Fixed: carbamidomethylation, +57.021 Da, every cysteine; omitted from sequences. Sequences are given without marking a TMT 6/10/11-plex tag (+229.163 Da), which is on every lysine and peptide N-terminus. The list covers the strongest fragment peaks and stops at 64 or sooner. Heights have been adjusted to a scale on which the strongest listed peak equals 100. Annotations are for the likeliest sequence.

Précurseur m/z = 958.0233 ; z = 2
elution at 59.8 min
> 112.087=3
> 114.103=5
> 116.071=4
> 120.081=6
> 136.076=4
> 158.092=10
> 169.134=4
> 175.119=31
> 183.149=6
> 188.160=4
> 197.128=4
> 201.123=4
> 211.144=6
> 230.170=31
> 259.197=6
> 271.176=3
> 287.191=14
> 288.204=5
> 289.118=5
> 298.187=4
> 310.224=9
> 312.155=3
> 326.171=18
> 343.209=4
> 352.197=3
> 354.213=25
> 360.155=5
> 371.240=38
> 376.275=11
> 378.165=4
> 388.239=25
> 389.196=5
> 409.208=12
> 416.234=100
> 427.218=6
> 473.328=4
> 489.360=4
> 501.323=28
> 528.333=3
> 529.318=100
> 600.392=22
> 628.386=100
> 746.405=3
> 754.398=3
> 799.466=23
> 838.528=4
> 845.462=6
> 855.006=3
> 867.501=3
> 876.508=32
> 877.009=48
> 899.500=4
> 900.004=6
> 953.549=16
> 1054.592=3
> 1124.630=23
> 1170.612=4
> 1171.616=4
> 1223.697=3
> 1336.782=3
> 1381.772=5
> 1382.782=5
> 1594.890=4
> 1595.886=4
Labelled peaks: 287.191: b1 | 416.234: b2 | 529.318: b3 | 628.386: b4 | 838.528: b6 | 953.549: b7 | 1054.592: b8 | 1381.772: b11 | 259.197: a1 | 388.239: a2 | 501.323: a3 | 600.392: a4 | 169.134: VP-CO internal | 183.149: PL-CO internal | 197.128: VP internal | 201.123: TV internal | 211.144: PL internal | 326.171: PLD internal | 427.218: PLDT internal | 112.087: immonium R-NH3 | 230.170: whole tag | 1382.782: b11 iso1
Interpretation: GELVPLDTVLDMLRD
Estimated probability: 99%
Formula: C81[13C]4H144N19[15N]O27S
Calculated monoisotopic mass: 1914.0335 Da
Cleavages seen: 8 of 14
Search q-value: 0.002
From protein: Adenylate kinase isoenzyme 1 (Ak1, Q9R0Y5)
Position in protein: 64-78
Peptide ends: one end was not made by the enzyme
Order not fixed by the main ion series: P5-L6, V9-D11, M12-D15

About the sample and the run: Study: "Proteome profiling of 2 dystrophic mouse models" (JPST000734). Species sampled: Mus musculus. Experimental condition: strain: C57BL/6 background; material: tibialis anterior muscle; health: mixed: healthy and Duchenne muscular dystrophy models; time: 16 weeks of age; multiplexed genotypes: wild type, mdx, mdx52 (3 mice each); fraction: IEF fraction 12. Protease: trypsin. Note that the data were acquired on Q Exactive with HCD fragmentation.